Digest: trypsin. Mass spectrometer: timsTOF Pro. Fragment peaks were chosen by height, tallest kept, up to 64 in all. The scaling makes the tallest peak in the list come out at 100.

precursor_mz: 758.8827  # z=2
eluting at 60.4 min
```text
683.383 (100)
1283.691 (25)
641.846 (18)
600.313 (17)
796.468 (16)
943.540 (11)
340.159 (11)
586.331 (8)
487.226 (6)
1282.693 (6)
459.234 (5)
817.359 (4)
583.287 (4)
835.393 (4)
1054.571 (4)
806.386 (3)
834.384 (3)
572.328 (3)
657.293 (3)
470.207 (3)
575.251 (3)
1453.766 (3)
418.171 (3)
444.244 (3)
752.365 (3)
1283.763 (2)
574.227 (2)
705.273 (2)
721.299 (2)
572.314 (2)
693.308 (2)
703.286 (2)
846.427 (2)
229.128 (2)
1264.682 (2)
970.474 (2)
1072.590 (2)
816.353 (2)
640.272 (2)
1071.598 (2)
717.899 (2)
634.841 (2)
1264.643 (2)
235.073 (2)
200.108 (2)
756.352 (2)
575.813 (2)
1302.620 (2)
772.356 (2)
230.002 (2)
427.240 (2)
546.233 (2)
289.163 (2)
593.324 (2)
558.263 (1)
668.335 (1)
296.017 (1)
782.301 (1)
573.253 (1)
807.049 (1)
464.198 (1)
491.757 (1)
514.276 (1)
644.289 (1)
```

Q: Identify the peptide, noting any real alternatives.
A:
1. SM[+15.9949]PNQFLPPTVNR, 99%

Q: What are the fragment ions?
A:
235.073 b2
289.163 y2
340.159 internal PNQ
546.233 a5
574.227 b5
586.331 y5
593.324 y10²⁺
600.313 internal PNQFL
641.846 y11²⁺
683.383 y6
693.308 a6
703.286 b6-H2O
721.299 b6
796.468 y7
806.386 a7
817.359 b7-NH3
834.384 b7
943.540 y8
1054.571 y9-NH3
1071.598 y9
1264.682 y11-H2O
1282.693 y11

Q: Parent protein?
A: Squalene epoxidase erg1 (erg1, Q9C1W3), residues 272 to 284.

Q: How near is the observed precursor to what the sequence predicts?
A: theoretical_mz=758.8825; error=+0.3 ppm.